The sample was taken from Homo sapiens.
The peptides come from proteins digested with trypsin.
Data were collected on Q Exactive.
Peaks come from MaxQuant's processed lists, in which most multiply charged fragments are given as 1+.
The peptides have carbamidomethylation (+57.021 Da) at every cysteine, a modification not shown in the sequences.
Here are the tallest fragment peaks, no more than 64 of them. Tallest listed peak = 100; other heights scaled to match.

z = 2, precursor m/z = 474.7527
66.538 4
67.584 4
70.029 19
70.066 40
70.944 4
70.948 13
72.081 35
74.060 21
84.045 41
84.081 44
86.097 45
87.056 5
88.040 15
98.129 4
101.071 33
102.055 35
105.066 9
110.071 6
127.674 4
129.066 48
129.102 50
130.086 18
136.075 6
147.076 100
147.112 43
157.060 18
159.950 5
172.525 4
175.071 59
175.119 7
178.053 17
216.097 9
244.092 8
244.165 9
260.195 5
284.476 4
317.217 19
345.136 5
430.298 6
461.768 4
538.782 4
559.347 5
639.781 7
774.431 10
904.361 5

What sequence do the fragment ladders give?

Since the precursor at m/z 474.7527 has charge 2+, its neutral mass is 947.491 Da.

y series, reading in from the C-terminus, initial value water plus a proton (19.018):
y1 147.112: +128.094 = K
y2 260.195: +113.083 = L/I
y3 317.217: +57.022 = G
y4 430.298: +113.081 = L/I
y5 559.347: +129.049 = E
y7 774.431: +215.084 = tentatively N + T, or Q + S, order unknown
Delta mass, final y ion to intact peptide (MH+): 174.07 = maybe S + S

What the steps support is <gap 174.07><gap 215.084>ELGLK; they leave the rest open. L = Leu or Ile.

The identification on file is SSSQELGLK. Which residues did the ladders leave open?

174.07 = SS (calculated 174.064)
215.084 = SQ (calculated 215.091)
Calculated mass 947.492 Da; observed 947.491 Da.

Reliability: 99%
Assigned peaks: y1 at 147.112; y2 at 260.195; y3 at 317.217; y4 at 430.298; y5 at 559.347; y7 at 774.431; b2 at 175.071; y1-H2O at 129.102; y1-NH3 at 130.086; b2-H2O at 157.060; b3-H2O at 244.092; a2 at 147.076; SQE internal at 345.136; E-H2O immonium at 84.045; K-NH3 immonium at 84.081; L/I immonium at 86.097; Q immonium at 101.071; E immonium at 102.055